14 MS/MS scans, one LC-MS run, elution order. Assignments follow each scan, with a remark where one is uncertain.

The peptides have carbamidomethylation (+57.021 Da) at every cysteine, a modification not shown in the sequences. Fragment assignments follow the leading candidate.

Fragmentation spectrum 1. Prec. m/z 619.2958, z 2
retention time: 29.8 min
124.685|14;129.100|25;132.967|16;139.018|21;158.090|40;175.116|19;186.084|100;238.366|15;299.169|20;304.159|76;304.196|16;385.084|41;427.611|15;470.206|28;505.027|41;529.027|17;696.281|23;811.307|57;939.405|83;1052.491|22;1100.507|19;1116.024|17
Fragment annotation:
ion	m/z
b2	186.08
y7	939.41
y2	304.16
y6	811.31
a2	158.09
y7++	470.21
y5	696.28
y8	1052.49
b3	299.17
y1	175.12
Best candidate: NAIKDNYDER
Probability: 0.99

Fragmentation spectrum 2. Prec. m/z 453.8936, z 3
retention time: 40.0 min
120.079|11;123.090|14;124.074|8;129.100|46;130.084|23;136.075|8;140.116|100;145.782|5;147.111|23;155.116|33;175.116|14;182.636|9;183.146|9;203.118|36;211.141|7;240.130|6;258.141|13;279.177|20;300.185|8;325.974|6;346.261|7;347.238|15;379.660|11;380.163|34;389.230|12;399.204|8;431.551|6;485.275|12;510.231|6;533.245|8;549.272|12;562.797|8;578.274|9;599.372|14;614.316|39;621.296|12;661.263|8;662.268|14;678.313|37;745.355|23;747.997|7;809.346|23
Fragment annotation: none made
Best candidate: none found

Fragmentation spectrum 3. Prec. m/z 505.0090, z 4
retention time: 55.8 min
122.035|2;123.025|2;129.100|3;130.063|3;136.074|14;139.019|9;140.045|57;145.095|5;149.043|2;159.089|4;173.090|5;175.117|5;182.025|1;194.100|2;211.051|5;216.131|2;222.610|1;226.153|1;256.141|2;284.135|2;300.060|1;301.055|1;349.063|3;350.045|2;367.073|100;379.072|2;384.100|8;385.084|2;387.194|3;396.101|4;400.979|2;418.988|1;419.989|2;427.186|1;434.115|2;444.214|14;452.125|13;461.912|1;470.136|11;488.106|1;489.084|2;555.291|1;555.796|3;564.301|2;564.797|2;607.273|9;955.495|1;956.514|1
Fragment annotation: none made
Best candidate: unknown

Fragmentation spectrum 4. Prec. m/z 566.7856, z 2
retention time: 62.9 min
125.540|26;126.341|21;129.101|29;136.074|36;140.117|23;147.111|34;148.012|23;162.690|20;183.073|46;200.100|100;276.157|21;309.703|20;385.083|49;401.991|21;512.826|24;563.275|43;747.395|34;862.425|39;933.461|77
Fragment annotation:
ion	m/z
b2	200.10
y8	933.46
b2-NH3	183.07
y4	563.28
y7	862.43
y1	147.11
y6	747.40
y1-H2O	129.10
y2	276.16
Best candidate: AQADAITWEK
Probability: 0.99

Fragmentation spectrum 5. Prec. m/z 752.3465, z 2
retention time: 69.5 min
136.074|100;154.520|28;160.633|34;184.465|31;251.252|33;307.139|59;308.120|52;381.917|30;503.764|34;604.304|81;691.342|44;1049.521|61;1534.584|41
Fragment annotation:
ion	m/z
immonium Y	136.07
y5	604.30
y10	1049.52
y2	307.14
b3	308.12
Best candidate: SGYM(+15.99)TGSLSPSLCK
Probability: 0.90

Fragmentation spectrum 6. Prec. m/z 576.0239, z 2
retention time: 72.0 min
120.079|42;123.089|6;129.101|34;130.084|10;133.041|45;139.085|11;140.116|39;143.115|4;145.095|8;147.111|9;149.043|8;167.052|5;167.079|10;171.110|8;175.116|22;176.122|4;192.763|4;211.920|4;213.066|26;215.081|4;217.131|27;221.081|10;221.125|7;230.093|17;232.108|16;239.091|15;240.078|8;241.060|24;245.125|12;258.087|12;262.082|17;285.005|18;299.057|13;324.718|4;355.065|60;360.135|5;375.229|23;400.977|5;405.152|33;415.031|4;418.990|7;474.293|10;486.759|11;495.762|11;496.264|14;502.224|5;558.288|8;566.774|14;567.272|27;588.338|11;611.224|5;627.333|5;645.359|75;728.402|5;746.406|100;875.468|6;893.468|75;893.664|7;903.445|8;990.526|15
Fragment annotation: none made
Best candidate: no confident match

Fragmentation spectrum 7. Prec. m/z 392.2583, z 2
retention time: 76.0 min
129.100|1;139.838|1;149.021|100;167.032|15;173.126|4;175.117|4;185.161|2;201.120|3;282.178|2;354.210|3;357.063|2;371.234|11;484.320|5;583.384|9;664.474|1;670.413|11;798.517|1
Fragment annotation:
ion	m/z
y6	670.41
y3	371.23
y5	583.38
y4	484.32
a2	173.13
y1	175.12
y3-NH3	354.21
b2	201.12
b3-H2O	282.18
Best candidate: LSVIPVR
Probability: 0.95

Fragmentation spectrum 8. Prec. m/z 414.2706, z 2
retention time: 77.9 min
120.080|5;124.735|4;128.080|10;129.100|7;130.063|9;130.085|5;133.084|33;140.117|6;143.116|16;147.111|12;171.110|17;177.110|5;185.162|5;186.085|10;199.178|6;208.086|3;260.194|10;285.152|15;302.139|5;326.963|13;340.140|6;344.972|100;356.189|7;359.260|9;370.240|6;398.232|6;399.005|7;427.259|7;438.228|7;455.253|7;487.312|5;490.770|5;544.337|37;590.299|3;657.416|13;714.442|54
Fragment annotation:
ion	m/z
y7	714.44
y5	544.34
b2	171.11
a2	143.12
internal GQV	285.15
y6	657.42
y1	147.11
y2	260.19
y3	359.26
y1-H2O	129.10
internal GIGQ	356.19
internal IGQV	398.23
y1-NH3	130.09
Best candidate: LGIGQVIK
Probability: 0.95

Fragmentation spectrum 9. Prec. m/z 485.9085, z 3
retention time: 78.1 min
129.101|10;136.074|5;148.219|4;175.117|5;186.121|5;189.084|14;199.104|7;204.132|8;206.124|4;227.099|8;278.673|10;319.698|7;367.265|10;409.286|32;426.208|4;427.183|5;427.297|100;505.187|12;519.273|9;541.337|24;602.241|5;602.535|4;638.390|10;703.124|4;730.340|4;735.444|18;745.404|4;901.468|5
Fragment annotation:
ion	m/z
y5	541.34
y7	735.44
a2	189.08
internal PEYD	505.19
y6	638.39
y6++	319.70
y1	175.12
immonium Y	136.07
internal PEYDP	602.24
Best candidate: SEPEYDPPPVGLR
Probability: 0.90

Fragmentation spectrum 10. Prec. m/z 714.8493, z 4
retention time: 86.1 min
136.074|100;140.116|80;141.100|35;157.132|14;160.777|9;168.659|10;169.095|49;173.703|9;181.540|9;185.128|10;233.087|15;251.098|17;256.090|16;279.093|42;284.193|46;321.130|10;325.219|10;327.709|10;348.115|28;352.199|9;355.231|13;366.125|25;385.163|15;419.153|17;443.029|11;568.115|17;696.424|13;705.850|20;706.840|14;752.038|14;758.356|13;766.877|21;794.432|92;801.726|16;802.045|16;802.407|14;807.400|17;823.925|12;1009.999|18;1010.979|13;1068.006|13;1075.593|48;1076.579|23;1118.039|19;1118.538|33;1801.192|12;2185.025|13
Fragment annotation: none made
Best candidate: unknown

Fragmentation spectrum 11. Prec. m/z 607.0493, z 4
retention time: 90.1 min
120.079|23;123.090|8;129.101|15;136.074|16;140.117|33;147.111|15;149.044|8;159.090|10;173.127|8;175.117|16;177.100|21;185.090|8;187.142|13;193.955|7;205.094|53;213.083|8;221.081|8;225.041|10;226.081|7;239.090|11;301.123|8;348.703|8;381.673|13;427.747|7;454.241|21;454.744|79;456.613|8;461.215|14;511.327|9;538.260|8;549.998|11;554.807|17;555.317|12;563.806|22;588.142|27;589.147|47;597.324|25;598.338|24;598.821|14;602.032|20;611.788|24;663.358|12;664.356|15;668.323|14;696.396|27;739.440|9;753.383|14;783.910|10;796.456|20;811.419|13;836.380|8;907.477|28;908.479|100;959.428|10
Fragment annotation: none made
Best candidate: no confident match

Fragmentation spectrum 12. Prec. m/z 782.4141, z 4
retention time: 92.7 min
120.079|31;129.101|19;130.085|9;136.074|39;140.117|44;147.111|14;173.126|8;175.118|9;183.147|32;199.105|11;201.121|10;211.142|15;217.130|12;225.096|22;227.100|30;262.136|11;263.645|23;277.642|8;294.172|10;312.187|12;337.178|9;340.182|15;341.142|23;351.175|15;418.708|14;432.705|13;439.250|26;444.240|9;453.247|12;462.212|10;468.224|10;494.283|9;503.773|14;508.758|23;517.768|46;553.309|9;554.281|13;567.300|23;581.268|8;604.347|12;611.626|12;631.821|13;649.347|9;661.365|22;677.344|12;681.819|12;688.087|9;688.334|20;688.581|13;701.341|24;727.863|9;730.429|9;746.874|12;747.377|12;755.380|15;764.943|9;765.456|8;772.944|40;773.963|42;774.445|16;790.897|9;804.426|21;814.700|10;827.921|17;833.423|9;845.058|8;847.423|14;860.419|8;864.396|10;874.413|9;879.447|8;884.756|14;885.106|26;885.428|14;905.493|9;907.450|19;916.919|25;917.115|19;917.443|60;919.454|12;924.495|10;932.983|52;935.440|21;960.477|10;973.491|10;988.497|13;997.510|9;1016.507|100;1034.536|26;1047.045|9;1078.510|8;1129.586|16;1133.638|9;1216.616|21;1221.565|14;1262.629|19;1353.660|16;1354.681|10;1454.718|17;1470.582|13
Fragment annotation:
ion	m/z
y9	1016.51
y17++	932.98
b9++	517.77
immonium F	120.08
b9	1034.54
internal VEPI	439.25
y9++	508.76
b10++	567.30
b6	661.37
y11	1216.62
y7	804.43
b11	1262.63
y13	1454.72
y15++	827.92
y10	1129.59
y12	1353.66
internal EPI	340.18
b11++	631.82
y18-H2O++	988.50
internal PIT	312.19
b5	604.35
y12++	677.34
y8	919.45
b8++	453.25
y1	175.12
y19++	1047.05
b8-H2O++	444.24
y18++	997.51
y13++	727.86
b8	905.49
Best candidate: RKFTAGPFEVEPITVTHSIPDCSGIVLR
Probability: 0.99

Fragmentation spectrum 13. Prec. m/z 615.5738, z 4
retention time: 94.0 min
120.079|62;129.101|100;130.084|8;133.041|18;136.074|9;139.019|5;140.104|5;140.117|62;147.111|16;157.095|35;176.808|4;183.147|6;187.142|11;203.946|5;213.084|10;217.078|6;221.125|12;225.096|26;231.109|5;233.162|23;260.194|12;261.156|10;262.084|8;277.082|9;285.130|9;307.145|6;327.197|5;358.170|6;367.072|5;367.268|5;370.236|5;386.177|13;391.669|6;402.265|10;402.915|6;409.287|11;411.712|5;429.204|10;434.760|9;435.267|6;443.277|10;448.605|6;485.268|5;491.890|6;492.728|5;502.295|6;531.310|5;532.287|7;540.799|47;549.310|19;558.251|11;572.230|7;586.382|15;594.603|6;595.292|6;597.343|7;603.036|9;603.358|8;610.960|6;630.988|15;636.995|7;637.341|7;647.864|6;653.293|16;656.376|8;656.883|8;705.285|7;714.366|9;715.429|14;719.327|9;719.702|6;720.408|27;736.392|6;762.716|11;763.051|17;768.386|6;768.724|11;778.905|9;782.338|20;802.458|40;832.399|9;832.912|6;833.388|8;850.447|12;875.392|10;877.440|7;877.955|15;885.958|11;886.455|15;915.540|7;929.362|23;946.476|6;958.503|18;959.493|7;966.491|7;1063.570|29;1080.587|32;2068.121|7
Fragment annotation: none made
Best candidate: no peptide assigned

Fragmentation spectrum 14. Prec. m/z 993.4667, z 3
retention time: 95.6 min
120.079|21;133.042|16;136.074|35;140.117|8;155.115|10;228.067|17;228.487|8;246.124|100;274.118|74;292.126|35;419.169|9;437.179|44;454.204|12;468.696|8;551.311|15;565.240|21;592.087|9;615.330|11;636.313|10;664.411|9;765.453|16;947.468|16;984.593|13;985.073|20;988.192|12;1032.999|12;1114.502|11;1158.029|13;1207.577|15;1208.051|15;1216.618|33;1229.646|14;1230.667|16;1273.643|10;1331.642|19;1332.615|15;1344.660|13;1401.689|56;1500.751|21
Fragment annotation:
ion	m/z
a2	246.12
b2	274.12
y12	1401.69
b3	437.18
immonium Y	136.07
internal YQ	292.13
b4	565.24
immonium F	120.08
y13	1500.75
y6	765.45
a1	133.04
y22++	1207.58
y10	1229.65
y11	1344.66
y21++	1158.03
y19++	1033.00
y10++	615.33
y20++	1114.50
b3-H2O	419.17
y5	664.41
Best candidate: CLYQVSYGDGSFTVGDFSTETLTFRK
Probability: 0.90

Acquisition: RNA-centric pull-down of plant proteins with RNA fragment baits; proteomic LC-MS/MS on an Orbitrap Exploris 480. Recorded for this sample: organism: Nicotiana benthamiana. The digesting enzyme was trypsin. Mass spectrometer: Orbitrap Exploris 480. Fragmentation method: HCD.